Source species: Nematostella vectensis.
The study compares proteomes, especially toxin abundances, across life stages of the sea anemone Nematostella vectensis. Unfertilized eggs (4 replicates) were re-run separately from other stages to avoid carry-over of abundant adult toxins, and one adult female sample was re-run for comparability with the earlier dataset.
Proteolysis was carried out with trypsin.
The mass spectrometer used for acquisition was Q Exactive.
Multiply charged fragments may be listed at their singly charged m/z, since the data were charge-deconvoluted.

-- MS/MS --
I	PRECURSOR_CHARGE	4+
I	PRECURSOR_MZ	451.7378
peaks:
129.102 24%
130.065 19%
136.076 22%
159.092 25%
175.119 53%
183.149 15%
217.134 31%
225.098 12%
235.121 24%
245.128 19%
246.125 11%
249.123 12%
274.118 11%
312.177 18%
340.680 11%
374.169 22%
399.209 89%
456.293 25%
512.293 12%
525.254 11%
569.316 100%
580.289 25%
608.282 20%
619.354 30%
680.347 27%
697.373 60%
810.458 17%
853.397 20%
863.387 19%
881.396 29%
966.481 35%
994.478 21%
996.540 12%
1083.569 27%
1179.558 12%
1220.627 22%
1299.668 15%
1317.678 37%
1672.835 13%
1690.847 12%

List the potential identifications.
LPFEPHSWIQGLSHR 99%

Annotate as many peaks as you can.
- Imm-W, 159.092
- y1, 175.119
- a2, 183.149
- int(PF-CO), 217.134
- int(HS), 225.098
- int(PH), 235.121
- int(PF), 245.128
- int(SW-CO), 246.125
- int(SW), 274.118
- y2, 312.177
- y6-NH3 2+, 340.680
- int(PFE), 374.169
- y3, 399.209
- y4, 512.293
- y5, 569.316
- int(PFEPH), 608.282
- y6-NH3, 680.347
- y6, 697.373
- y7, 810.458
- a8, 966.481
- b8, 994.478
- y8, 996.540
- y9, 1083.569
- y10, 1220.627
- y11-H2O, 1299.668
- y11, 1317.678
- y14-H2O, 1672.835
- y14, 1690.847

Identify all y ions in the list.
y1, y2, y3, y4, y5, y6, y7, y8, y9, y10, y11 and y14.

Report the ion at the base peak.
The identity of the m/z 569.316 peak is y5: the last 5 residues (GLSHR), charge 1+.